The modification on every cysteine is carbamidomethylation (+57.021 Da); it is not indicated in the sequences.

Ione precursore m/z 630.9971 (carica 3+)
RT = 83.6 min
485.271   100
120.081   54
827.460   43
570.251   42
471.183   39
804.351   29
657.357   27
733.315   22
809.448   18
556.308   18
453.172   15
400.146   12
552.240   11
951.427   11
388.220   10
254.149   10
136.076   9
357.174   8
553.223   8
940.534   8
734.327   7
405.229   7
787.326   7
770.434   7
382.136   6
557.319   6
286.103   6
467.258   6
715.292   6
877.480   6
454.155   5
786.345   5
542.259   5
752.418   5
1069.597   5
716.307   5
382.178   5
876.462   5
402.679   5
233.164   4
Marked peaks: 120.081 -> imm(F) | 136.076 -> imm(Y) | 286.103 -> b2 | 382.136 -> b3-H2O | 382.178 -> internal-YAF | 388.220 -> y4 | 400.146 -> b3 | 405.229 -> y9-H2O++ | 453.172 -> b4-H2O | 454.155 -> b4-NH3 | 467.258 -> y5-H2O | 471.183 -> b4 | 485.271 -> y5 | 542.259 -> a5 | 552.240 -> b5-H2O | 553.223 -> b5-NH3 | 556.308 -> y6 | 570.251 -> b5 | 657.357 -> y7 | 733.315 -> b6 | 770.434 -> y8 | 786.345 -> b7-H2O | 787.326 -> b7-NH3 | 804.351 -> b7 | 809.448 -> y9-H2O | 827.460 -> y9 | 951.427 -> b8 | 1069.597 -> y11-H2O
Top hit: (ac)-ENNAVYAFLGLTAPPGSK
Chance of being right: 90%
Alternative assignments: none in contention
Mods: acetylation on the N-terminus
Elemental formula: C86H131N21O27
Mass error: +9.1 ppm
Intensity explained: 88%
Bond coverage: 13 of 17
Species: Homo sapiens

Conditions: Sampled organism(s): Homo sapiens. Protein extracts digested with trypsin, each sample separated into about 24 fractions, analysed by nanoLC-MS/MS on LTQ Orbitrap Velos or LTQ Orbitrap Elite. The digest was prepared with trypsin. Fragmented by HCD.